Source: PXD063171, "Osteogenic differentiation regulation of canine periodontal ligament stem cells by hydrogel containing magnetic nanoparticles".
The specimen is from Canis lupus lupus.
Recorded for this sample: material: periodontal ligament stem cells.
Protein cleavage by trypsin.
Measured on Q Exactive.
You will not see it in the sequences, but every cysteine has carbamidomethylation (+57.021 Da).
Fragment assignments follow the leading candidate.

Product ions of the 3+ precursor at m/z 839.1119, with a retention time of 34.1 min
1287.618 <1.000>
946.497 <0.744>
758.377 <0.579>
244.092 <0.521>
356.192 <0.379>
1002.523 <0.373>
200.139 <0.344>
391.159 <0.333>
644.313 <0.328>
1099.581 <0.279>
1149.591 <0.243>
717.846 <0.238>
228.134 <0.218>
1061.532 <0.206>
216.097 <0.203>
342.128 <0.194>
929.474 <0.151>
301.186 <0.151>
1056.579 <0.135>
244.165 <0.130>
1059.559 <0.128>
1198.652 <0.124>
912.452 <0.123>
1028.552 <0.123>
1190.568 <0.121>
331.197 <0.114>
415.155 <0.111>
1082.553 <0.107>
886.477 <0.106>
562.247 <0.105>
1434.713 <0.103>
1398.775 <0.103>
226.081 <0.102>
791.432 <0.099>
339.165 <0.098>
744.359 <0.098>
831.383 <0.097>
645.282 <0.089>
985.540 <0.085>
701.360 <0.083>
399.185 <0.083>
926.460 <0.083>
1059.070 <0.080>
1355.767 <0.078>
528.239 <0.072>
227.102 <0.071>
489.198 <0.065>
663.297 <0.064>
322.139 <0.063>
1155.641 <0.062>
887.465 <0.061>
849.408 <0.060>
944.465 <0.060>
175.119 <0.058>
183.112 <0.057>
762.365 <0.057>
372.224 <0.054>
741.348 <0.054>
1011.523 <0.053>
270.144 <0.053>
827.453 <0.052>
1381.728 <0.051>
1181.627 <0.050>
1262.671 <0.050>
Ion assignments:
244.17,y2 +PK
331.20,y3 +S
701.36,y6 +NQQ
758.38,y7 +G
929.47,y8 +K(carb)
1028.55,y9 +V
1099.58,y10 +A
1198.65,y11 +V
1398.78,y13 +SL
228.13,b2 +NL
356.19,b3 +Q
741.35,y7-NH3
912.45,y8-NH3
1011.52,y9-NH3
1082.55,y10-NH3
1181.63,y11-NH3
1381.73,y13-NH3
791.43,y15-NH3++
339.17,b3-NH3
200.14,a2
270.14,internal-PAT
399.19,internal-PATE
562.25,internal-PATEY
663.30,internal-PATEYT
Best candidate: NLQPATEYTVSLVAVK(carb)GNQQSPK (0.90)
Modified residues: carbamylation on K16
Formula: C109H179N31O37
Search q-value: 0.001
Observed mass: 2514.314 Da
Order not fixed by the main ion series: N1-L2, P4-V10, S11-L12, N18-Q20, P22-K23